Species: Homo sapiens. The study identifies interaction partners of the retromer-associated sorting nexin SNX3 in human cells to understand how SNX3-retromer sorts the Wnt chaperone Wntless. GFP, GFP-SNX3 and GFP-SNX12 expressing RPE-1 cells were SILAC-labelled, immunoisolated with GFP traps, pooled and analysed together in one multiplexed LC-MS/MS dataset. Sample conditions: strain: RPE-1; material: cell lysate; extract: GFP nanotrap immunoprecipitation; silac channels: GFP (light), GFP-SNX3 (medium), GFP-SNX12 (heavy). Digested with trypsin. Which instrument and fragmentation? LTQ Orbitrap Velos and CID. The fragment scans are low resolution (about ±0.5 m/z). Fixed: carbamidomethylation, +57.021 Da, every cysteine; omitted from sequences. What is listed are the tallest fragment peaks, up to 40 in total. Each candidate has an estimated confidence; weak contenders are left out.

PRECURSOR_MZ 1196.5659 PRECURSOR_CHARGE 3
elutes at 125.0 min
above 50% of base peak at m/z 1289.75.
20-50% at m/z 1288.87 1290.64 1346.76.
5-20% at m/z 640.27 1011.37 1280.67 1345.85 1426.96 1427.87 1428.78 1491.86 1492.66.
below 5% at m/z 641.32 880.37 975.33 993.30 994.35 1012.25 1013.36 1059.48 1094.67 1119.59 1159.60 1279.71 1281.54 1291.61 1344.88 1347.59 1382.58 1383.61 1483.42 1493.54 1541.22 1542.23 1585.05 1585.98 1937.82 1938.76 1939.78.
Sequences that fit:
#1 DGSCSVEYIPYEAGTYSLNVTYGGHQVPGSPFK(+8.01), strong
Mods: a heavy SILAC label on K33; Precursor mass error: +8.8 ppm; Matched intensity: 28%; Bond coverage: 7 of 32; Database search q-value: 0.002; Protein match: Filamin-A (FLNA, P21333)
Explained peaks:
  640.27 y_6
  880.37 b_8-H2O
  993.30 b_9-H2O
  1011.37 b_9
  1012.25 b_9 isotope
  1288.87 y_24++
  1345.85 y_25++
  1426.96 y_26++
  1491.86 y_27++
  1541.22 y_28++
  1585.05 y_29++